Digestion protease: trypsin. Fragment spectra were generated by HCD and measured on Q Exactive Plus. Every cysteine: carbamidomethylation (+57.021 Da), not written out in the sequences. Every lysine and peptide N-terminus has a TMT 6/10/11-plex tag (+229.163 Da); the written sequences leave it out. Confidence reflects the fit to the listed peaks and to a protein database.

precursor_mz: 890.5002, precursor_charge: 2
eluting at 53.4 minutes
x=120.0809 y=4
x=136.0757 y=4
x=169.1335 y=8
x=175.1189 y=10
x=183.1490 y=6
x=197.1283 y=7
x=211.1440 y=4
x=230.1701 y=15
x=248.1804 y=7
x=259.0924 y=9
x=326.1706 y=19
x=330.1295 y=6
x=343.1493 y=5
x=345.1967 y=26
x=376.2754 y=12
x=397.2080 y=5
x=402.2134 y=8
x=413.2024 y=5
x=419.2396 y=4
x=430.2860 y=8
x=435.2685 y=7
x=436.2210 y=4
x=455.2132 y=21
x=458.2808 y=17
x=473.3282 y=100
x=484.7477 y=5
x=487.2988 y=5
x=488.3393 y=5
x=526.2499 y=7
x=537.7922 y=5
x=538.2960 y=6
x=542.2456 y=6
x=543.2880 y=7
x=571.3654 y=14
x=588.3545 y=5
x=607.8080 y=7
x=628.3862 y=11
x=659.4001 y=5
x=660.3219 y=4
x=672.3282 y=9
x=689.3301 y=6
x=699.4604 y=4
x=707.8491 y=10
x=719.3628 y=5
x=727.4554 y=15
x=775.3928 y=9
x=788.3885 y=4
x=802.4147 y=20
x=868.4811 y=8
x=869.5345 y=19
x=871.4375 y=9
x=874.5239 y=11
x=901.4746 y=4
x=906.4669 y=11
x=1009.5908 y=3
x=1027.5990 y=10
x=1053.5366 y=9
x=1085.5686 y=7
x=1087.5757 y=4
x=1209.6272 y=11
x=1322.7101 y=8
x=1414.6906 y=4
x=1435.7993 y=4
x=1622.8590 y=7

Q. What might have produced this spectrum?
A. DILGVFPSTTTPFR
Assignment confidence: firm
Close rivals: none found

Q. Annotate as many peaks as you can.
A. 175.1189 (y1), 419.2396 (y3), 906.4669 (y8), 1053.5366 (y9), 1209.6272 (y11), 1322.7101 (y12), 1435.7993 (y13), 345.1967 (b1), 458.2808 (b2), 571.3654 (b3), 628.3862 (b4), 727.4554 (b5), 874.5239 (b6), 402.2134 (y3-NH3), 430.2860 (a2), 699.4604 (a5), 120.0809 (F immonium), 230.1701 (tag ion)